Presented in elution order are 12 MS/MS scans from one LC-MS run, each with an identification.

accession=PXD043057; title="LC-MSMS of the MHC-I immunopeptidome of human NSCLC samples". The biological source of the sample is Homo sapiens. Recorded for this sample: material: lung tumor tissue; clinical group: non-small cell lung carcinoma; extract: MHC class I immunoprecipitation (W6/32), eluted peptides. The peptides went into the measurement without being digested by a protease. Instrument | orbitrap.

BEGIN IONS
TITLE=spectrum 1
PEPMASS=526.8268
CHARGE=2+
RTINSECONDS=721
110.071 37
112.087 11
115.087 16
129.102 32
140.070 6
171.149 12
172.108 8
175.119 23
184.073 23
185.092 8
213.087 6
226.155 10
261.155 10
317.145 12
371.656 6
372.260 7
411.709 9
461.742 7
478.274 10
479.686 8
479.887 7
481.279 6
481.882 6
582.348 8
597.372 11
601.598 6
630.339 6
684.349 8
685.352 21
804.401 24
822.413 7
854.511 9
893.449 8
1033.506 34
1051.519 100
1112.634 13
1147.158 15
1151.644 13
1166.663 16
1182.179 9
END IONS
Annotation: 129.102 y1-H2O; 171.149 a2; 372.260 y3; 597.372 y5; 854.511 y7
Best hit: VVEKPQPKK (probable, 90%)
Molecular formula: C48H85N13O13
Calculated monoisotopic mass: 1051.6390 Da

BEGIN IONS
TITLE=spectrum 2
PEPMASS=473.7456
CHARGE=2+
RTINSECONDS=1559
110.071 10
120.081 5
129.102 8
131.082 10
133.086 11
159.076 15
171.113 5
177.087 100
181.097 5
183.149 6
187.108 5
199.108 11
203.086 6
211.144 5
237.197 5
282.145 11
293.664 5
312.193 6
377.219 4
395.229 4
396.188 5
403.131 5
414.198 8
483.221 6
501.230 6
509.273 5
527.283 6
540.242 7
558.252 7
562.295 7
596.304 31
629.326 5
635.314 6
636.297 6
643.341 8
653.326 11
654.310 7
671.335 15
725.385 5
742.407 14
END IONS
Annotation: 159.076 y2-H2O; 171.113 PT-CO internal; 177.087 y2; 181.097 PT-H2O internal; 183.149 a2; 187.108 VS internal; 199.108 PT internal; 211.144 b2; 312.193 b3; 395.229 b4-H2O; 414.198 PTTN internal; 501.230 PTTNS internal; 509.273 b5-H2O; 527.283 b5; 558.252 PTTNSG internal; 596.304 b6-H2O; 643.341 a7; 653.326 b7-H2O; 654.310 b7-NH3; 671.335 b7
Best hit: LPTTNSGVSA (secure, 99%)
Molecular formula: C39H67N11O16
Calculated monoisotopic mass: 945.4767 Da

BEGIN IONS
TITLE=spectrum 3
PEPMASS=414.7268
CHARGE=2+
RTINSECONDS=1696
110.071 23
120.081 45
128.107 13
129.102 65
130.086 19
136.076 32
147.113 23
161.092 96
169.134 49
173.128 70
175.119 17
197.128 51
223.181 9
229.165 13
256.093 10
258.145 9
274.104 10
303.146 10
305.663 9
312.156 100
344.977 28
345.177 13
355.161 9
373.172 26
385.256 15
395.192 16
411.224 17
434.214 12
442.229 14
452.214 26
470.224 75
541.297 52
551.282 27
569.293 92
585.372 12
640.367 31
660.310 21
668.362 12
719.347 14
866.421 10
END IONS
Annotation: 161.092 y2; 169.134 a2; 197.128 b2; 256.093 DTG-H2O internal; 258.145 TGV internal; 274.104 DTG internal; 312.156 PVD internal; 373.172 VDTG internal; 411.224 b4; 470.224 PVDTG internal; 541.297 a6; 551.282 b6-H2O; 569.293 b6; 640.367 a7; 668.362 b7
Best hit: VPVDTGVAA (secure, 99%)
Molecular formula: C36H61N9O13
Calculated monoisotopic mass: 827.4389 Da

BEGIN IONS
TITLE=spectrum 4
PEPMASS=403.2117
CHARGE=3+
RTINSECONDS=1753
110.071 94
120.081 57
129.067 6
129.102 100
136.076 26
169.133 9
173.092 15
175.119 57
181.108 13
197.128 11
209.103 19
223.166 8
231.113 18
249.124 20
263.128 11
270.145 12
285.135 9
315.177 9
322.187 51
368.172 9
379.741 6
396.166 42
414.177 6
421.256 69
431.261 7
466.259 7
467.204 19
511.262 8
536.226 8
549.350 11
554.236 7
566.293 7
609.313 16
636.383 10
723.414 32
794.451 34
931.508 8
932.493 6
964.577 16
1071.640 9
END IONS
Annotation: 110.071 imm(H); 120.081 imm(F); 175.119 y1; 181.108 HA-CO internal; 209.103 HA internal; 249.124 a2; 285.135 FH internal; 322.187 y2; 396.166 b3-H2O; 414.177 b3; 421.256 y3; 466.259 y8++; 467.204 b4-H2O; 549.350 y4; 554.236 b5-H2O; 636.383 y5; 723.414 y6; 794.451 y7; 931.508 y8
Best hit: EFHASSKVFR (secure, 99%)
Molecular formula: C55H82N16O15
Calculated monoisotopic mass: 1206.6146 Da

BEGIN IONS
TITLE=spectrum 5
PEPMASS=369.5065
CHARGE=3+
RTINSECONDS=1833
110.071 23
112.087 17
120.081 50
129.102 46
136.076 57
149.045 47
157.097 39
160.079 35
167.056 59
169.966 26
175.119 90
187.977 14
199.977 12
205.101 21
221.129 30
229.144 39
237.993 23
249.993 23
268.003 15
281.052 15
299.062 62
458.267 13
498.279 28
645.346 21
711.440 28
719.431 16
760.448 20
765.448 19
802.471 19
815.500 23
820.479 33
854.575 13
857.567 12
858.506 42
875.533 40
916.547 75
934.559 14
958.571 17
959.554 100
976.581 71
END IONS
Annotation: 110.071 imm(H); 112.087 imm(R-NH3); 120.081 imm(F); 175.119 y1; 205.101 a2; 498.279 y4; 645.346 y5
Best hit: TMNDFSVHR (probable, 90%)
Molecular formula: C46H71N15O15S
Calculated monoisotopic mass: 1105.4975 Da

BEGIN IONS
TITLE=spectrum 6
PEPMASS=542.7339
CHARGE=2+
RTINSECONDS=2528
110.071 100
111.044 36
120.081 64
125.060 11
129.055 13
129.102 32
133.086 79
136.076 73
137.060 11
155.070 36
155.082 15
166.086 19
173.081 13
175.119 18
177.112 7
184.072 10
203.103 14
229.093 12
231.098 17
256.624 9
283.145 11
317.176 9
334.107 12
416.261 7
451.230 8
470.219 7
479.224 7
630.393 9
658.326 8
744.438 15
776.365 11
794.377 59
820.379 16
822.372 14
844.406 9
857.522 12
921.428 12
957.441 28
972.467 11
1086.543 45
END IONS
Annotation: 120.081 imm(F); 166.086 y1; 203.103 a2; 231.098 b2; 334.107 b3
Best hit: TECIQEQSF (probable, 85%)
Molecular formula: C45H69N11O18S
Calculated monoisotopic mass: 1083.4543 Da

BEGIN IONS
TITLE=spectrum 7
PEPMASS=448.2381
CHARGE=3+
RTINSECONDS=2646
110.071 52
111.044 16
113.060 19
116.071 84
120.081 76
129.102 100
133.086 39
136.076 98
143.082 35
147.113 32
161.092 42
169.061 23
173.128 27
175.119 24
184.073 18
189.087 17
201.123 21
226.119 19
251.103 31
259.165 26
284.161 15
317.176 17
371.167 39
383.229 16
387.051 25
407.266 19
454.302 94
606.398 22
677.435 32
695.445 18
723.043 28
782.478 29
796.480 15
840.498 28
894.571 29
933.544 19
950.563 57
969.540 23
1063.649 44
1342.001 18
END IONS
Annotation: 120.081 imm(F); 129.102 y1-H2O; 136.076 imm(Y); 147.113 y1; 161.092 a2; 189.087 b2; 407.266 y3; 606.398 y5; 677.435 y6; 840.498 y7; 969.540 y8
Best hit: STGQEYAAKFLK (secure, 99%)
Molecular formula: C61H95N15O19
Calculated monoisotopic mass: 1341.6929 Da

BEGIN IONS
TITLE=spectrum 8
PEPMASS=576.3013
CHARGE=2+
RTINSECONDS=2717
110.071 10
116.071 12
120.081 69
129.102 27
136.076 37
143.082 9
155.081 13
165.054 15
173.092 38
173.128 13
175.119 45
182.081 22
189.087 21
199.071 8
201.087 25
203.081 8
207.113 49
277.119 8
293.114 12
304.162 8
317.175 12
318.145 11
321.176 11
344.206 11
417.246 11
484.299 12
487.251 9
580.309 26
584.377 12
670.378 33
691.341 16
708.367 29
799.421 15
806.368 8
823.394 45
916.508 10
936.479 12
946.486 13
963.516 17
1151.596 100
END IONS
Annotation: 120.081 imm(F); 175.119 y1; 189.087 b2; 318.145 b3-H2O; 344.206 y5++; 484.299 y4-NH3; 670.378 y5-NH3; 799.421 y6-NH3; 946.486 y7-NH3; 963.516 y7; 1151.596 p
Best hit: STFEWVARR (probable, 90%)
Molecular formula: C52H78N16O14
Calculated monoisotopic mass: 1150.5883 Da
Likely also present: ESIDQYIER (2+), giving 304.162 y2; 417.246 y3; 580.309 y4; 708.367 y5; 823.394 y6; 936.479 y7

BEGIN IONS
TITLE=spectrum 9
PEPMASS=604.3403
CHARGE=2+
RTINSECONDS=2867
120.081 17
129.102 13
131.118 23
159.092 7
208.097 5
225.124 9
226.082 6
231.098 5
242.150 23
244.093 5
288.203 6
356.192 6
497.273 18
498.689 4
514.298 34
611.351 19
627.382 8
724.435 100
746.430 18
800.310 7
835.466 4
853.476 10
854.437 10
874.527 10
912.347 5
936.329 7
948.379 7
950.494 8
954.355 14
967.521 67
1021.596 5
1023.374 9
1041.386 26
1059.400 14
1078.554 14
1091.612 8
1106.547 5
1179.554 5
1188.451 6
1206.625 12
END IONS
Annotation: 120.081 imm(F); 159.092 imm(W); 746.430 y6; 874.527 y7; 1021.596 y8
Best hit: WFKGWKVTR (probable, 90%)
Molecular formula: C60H86N16O11
Calculated monoisotopic mass: 1206.6662 Da

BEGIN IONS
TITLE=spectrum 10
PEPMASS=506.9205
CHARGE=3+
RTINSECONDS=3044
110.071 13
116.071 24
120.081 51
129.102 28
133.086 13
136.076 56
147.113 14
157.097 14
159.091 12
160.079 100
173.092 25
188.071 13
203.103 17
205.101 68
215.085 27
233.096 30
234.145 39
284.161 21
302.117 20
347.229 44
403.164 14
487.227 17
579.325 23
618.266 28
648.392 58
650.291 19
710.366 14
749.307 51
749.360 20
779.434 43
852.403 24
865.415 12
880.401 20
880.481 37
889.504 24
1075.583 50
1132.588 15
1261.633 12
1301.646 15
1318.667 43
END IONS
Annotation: 159.091 imm(W); 173.092 a2; 205.101 y1; 1075.583 y9; 1301.646 y11-NH3; 1318.667 y11
Best hit: AEQDMRVLRGASW (probable, 90%)
Molecular formula: C64H103N21O20S
Calculated monoisotopic mass: 1517.7409 Da

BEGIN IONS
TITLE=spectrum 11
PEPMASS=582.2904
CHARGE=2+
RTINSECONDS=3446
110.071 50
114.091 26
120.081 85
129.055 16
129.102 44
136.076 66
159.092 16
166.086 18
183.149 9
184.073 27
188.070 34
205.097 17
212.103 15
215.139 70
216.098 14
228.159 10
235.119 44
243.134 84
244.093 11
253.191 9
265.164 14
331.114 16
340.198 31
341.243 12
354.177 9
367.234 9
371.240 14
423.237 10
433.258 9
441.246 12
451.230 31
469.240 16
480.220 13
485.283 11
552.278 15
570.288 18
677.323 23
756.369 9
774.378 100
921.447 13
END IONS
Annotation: 120.081 imm(F); 159.092 imm(W); 205.097 y1; 212.103 PGG internal; 215.139 a2; 243.134 b2; 340.198 PGGK internal; 469.240 b4-H2O; 570.288 PGGKET internal; 677.323 y6; 756.369 y7-H2O; 774.378 y7; 921.447 y8
Best hit: IEFPGGKETW (probable, 90%)
Molecular formula: C55H78N12O16
Calculated monoisotopic mass: 1162.5659 Da

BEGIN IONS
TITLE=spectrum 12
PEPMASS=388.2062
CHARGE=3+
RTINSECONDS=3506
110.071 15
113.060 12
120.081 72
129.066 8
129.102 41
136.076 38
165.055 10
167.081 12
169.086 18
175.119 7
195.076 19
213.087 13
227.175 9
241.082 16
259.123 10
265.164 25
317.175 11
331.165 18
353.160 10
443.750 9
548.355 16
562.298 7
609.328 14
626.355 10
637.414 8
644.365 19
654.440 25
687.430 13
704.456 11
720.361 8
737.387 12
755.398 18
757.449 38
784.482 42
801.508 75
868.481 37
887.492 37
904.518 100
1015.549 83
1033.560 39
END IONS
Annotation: 120.081 imm(F); 241.082 b2-H2O; 548.355 y4; 687.430 y5-NH3; 704.456 y5; 784.482 y6-NH3; 801.508 y6; 887.492 y7-NH3; 904.518 y7; 1015.549 y8-H2O; 1033.560 y8
Best hit: EECPRLRIF (secure, 99%)
Molecular formula: C51H83N15O14S
Calculated monoisotopic mass: 1161.5965 Da